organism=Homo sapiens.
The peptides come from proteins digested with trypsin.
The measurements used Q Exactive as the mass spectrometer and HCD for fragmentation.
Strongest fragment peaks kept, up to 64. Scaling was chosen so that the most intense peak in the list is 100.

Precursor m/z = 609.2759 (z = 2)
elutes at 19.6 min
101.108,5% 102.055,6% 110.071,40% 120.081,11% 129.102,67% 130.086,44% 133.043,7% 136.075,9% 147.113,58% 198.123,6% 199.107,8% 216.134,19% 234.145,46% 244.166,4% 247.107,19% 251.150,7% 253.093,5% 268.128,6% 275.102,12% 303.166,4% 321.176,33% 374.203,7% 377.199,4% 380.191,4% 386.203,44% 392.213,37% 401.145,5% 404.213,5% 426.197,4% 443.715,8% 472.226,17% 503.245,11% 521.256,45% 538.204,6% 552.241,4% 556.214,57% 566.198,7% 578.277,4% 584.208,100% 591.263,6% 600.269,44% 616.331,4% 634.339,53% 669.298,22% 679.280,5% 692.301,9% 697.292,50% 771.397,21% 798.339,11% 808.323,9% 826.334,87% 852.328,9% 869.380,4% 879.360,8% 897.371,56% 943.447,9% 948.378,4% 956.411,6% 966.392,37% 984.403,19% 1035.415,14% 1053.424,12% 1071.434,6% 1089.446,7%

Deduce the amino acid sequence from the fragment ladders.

For the precursor at m/z 609.2759 in charge state 2+, the neutral mass is 1216.537 Da.

y series | from C-terminus | start H2O + H+ (19.018):
y1 147.113: +128.095 = K
y2 234.145: +87.032 = S
y3 321.176: +87.031 = S
y4 392.213: +71.037 = A
y5 521.256: +129.043 = E
y6 634.339: +113.083 = L/I
y7 771.397: +137.058 = H
y9 943.447: +172.050 = a gap that could be D + G
Last y ion to MH+: 274.10 = an unresolved gap

From the N-terminus, the b series, with one proton (1.007) as its origin:
b? 275.102: +274.095 = an unresolved gap
b? 584.208: +309.106 = an unresolved gap
b? 697.292: +113.084 = L/I
b? 826.334: +129.042 = E
b? 897.371: +71.037 = A
b? 984.403: +87.032 = S
b? 1071.434: +87.031 = S
Subtracting water and the last b ion from MH+: 128.10 = K

That gives (274.095 Da)(172.050 Da)HLEASSK; these steps do not settle the rest. L stands for leucine or isoleucine, which have the same mass.

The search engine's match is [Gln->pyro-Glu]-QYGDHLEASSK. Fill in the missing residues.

[Gln->pyro-Glu]-QY weighs 274.095, for the gap of 274.095.
GD weighs 172.048, for the gap of 172.050.
The whole peptide comes to 1216.536 Da, against 1216.537 measured.

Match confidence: confident
Peaks accounted for:
- immonium K, 101.108
- immonium E, 102.055
- immonium H, 110.071
- y1-H2O, 129.102
- y1-NH3, 130.086
- immonium Y, 136.075
- y1, 147.113
- y2-H2O, 216.134
- y2, 234.145
- a2, 247.107
- internal HL, 251.150
- internal DH, 253.093
- b2, 275.102
- y3-H2O, 303.166
- y3, 321.176
- y4-H2O, 374.203
- y7-H2O²⁺, 377.199
- internal HLE, 380.191
- y7²⁺, 386.203
- y4, 392.213
- y8²⁺, 443.715
- y9²⁺, 472.226
- y5-H2O, 503.245
- y5, 521.256
- a5, 556.214
- b5-H2O, 566.198
- b5, 584.208
- precursor-H2O²⁺, 600.269
- y6-H2O, 616.331
- y6, 634.339
- a6, 669.298
- b6-H2O, 679.280
- b6, 697.292
- y7, 771.397
- a7, 798.339
- b7-H2O, 808.323
- b7, 826.334
- a8, 869.380
- b8-H2O, 879.360
- b8, 897.371
- y9, 943.447
- a9, 956.411
- b9-H2O, 966.392
- b9, 984.403
- b10-H2O, 1053.424
- b10, 1071.434